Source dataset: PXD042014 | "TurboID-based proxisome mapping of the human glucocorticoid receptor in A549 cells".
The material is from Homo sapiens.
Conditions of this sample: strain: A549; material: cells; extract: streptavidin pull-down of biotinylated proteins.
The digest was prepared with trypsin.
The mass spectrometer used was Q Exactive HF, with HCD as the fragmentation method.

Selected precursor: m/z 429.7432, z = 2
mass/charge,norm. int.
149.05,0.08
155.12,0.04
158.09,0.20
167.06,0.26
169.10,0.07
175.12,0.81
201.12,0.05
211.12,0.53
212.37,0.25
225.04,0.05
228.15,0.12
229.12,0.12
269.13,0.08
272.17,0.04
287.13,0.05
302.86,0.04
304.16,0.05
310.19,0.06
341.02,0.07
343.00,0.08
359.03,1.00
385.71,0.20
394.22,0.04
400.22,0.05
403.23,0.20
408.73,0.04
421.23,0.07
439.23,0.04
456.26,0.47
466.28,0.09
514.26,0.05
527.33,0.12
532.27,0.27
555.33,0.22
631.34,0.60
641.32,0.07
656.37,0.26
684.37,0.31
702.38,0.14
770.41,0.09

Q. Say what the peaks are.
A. y1 at 175.12, y5 at 631.34, b2-NH3 at 211.12, b4 at 456.26, b6 at 684.37, y4 at 532.27, a6 at 656.37, b5 at 555.33, y1-NH3 at 158.09, y6-NH3²⁺ at 385.71, y3 at 403.23, b2 at 228.15, a5 at 527.33, int VE at 229.12, y6-NH3 at 770.41, prec-NH3²⁺ at 421.23, b3-NH3 at 310.19, int VE-CO at 201.12, y2-NH3 at 287.13, y2 at 304.16, y4-H2O at 514.26, b4-NH3 at 439.23, y6²⁺ at 394.22

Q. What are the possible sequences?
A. ARVEVER
Match probability: 0.99